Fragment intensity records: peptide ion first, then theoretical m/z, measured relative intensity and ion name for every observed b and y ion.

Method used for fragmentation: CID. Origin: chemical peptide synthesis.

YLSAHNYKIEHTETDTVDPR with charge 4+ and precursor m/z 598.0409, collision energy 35
* [175.119, 64] y1+
* [194.103, 14] y3++
* [243.637, 10] y4++
* [272.172, 2686] y2+
* [277.155, 112] b2+
* [286.645, 2] b5++
* [294.161, 5] y5++
* [326.500, 3] b8+++
* [364.187, 11] b3+
* [364.194, 11] b9+++
* [387.199, 27] y3+
* [402.198, 26] y7++
* [407.208, 3] b10+++
* [425.198, 9] b7++
* [435.224, 5] b4+
* [471.560, 27] y12+++
* [486.267, 15] y4+
* [486.577, 26] b12+++
* [489.246, 31] b8++
* [514.258, 48] y13+++
* [529.591, 204] b13+++
* [563.274, 91] b14+++
* [572.283, 44] b5+
* [587.315, 145] y5+
* [610.309, 39] b10++
* [635.299, 419] b16+++
* [650.294, 20] y11++
* [652.313, 64] y16+++
* [668.322, 149] b17+++
* [675.992, 17] y17+++
* [678.838, 101] b11++
* [686.326, 51] b6+
* [702.342, 59] y6+
* [706.836, 10000] y12++
* [729.362, 53] b12++
* [739.015, 18] b19+++
* [742.698, 59] y19+++
* [803.389, 116] y7+
* [844.407, 78] b14++
* [849.389, 9] b7+
* [852.415, 16] y14++
* [901.921, 219] b15++
* [909.437, 4] y15++
* [932.432, 18] y8+
* [952.445, 424] b16++
* [977.484, 12] b8+
* [977.966, 52] y16++
* [1001.979, 21] b17++
* [1013.485, 3] y17++
* [1033.480, 3] y9+
* [1059.492, 2] b18++
* [1090.568, 3] b9+
* [1108.019, 2] b19++
* [1170.539, 3] y10+
* [1219.611, 2] b10+

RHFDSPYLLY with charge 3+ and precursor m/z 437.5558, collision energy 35
* [182.081, 4614] y1+
* [221.121, 50] b3++
* [278.635, 81] b4++
* [294.167, 257] b2+
* [295.165, 2361] y2+
* [322.151, 89] b5++
* [370.677, 1528] b6++
* [408.249, 302] y3+
* [452.209, 509] b7++
* [508.751, 8423] b8++
* [556.263, 320] b4+
* [565.293, 10000] b9++
* [571.313, 43] y4+
* [643.295, 474] b5+
* [668.365, 17] y5+
* [740.347, 23] b6+
* [755.397, 3] y6+
* [903.411, 62] b7+
* [1016.495, 162] b8+
* [1017.493, 54] y8+

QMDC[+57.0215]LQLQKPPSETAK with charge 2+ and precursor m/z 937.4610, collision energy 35
* [319.198, 220] y3+
* [375.133, 215] b3+
* [429.240, 45] y8++
* [448.240, 108] y4+
* [493.269, 11] y9++
* [535.164, 240] b4+
* [535.272, 240] y5+
* [549.811, 19] y10++
* [573.276, 3] b9++
* [632.325, 717] y6+
* [648.248, 473] b5+
* [713.844, 70] b12++
* [729.378, 10000] y7+
* [750.398, 3496] y13++
* [776.307, 503] b6+
* [778.366, 87] b13++
* [807.911, 1150] y14++
* [828.890, 99] b14++
* [857.473, 2556] y8+
* [864.408, 712] b15++
* [873.432, 1069] y15++
* [889.391, 738] b7+
* [985.531, 781] y9+
* [1017.449, 1032] b8+
* [1098.615, 1549] y10+
* [1145.544, 1293] b9+
* [1226.674, 674] y11+
* [1242.597, 115] b10+
* [1339.650, 221] b11+
* [1339.758, 221] y12+
* [1426.682, 65] b12+
* [1499.789, 158] y13+
* [1555.724, 256] b13+
* [1614.816, 96] y14+
* [1656.772, 71] b14+
* [1727.809, 46] b15+
* [1745.856, 12] y15+

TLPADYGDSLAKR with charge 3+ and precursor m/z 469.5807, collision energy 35
* [152.111, 2] y2++
* [175.119, 7] y1+
* [215.139, 872] b2+
* [244.171, 3] y4++
* [287.687, 15] y5++
* [312.192, 9] b3+
* [345.201, 1] y6++
* [373.711, 4] y7++
* [374.251, 6] y3+
* [383.229, 2] b4+
* [455.243, 47] y8++
* [498.256, 6] b5+
* [512.757, 16] y9++
* [548.275, 43] y10++
* [574.367, 34] y5+
* [596.801, 10000] y11++
* [616.812, 3] b12++
* [653.344, 8] y12++
* [661.319, 7] b6+
* [718.341, 1] b7+
* [746.416, 1] y7+
* [833.368, 1] b8+
* [909.479, 3] y8+

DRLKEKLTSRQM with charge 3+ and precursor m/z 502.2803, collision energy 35
* [150.058, 78] y1+
* [193.113, 17] b3++
* [257.161, 43] b4++
* [261.129, 169] y4++
* [272.135, 421] b2+
* [278.117, 84] y2+
* [311.652, 93] y5++
* [321.682, 368] b5++
* [368.195, 340] y6++
* [385.730, 8331] b6++
* [432.242, 1272] y7++
* [442.272, 4672] b7++
* [492.795, 3219] b8++
* [496.763, 2084] y8++
* [513.314, 1647] b4+
* [521.250, 2652] y4+
* [536.311, 226] b9++
* [560.811, 218] y9++
* [614.362, 1468] b10++
* [617.353, 602] y10++
* [622.298, 10000] y5+
* [642.357, 1661] b5+
* [678.391, 767] b11++
* [695.403, 19] y11++
* [735.382, 5647] y6+
* [770.452, 759] b6+
* [863.477, 296] y7+
* [883.536, 47] b7+
* [984.584, 3] b8+
* [992.519, 69] y8+
* [1071.616, 3] b9+
* [1233.698, 1] y10+